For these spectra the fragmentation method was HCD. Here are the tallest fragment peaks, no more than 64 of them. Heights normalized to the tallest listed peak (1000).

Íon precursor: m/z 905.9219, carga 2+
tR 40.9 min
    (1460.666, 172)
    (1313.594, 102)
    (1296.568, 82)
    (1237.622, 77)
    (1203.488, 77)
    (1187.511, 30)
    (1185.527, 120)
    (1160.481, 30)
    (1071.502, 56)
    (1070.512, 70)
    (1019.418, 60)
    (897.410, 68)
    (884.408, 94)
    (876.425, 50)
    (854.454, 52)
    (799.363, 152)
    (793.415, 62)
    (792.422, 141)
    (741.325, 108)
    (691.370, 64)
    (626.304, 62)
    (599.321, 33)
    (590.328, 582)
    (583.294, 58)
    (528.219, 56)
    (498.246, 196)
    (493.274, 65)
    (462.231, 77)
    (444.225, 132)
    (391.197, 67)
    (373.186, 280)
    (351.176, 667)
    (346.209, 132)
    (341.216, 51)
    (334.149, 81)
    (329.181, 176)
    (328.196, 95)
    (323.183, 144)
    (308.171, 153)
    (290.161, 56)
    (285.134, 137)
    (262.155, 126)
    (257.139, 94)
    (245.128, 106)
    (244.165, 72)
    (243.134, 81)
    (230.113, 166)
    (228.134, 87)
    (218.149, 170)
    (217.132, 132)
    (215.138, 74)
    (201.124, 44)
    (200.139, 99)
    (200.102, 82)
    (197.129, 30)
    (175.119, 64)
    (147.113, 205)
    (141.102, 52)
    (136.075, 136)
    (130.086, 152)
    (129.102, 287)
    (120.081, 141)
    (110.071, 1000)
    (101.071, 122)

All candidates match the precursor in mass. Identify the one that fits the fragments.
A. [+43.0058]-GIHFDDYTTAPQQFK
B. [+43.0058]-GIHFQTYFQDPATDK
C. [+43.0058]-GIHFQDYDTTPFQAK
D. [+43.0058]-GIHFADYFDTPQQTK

Result: C, [+43.0058]-GIHFQDYDTTPFQAK. Compare the matched b and y ions: 6 for A, 8 for B, 17 for C and 6 for D.

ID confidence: 0.99
What each peak is:
* 110.071 = H immonium
* 351.176 = b3
* 590.328 = y5
* 129.102 = y1-H2O
* 373.186 = PFQ internal
* 147.113 = y1
* 498.246 = b4
* 329.181 = y3-NH3
* 1460.666 = y12
* 218.149 = y2
* 799.363 = y13^2
* 130.086 = y1-NH3
* 323.183 = a3
* 120.081 = F immonium
* 792.422 = y7
* 285.134 = HF internal
* 136.075 = Y immonium
* 346.209 = y3
* 217.132 = PF-CO internal
* 444.225 = PFQA internal
* 101.071 = Q immonium
* 1185.527 = y10
* 741.325 = b6
* 245.128 = PF internal
* 1313.594 = y11
* 200.139 = y2-H2O
* 328.196 = y3-H2O
* 257.139 = HF-CO internal
* 200.102 = QA internal
* 1296.568 = y11-NH3
* 1203.488 = b10-H2O
* 1070.512 = y9
* 897.410 = parent-NH3^2
* 493.274 = y4
* 691.370 = y6
* 626.304 = b5
* 1019.418 = b8
* 528.219 = HFQD internal
* 201.124 = y2-NH3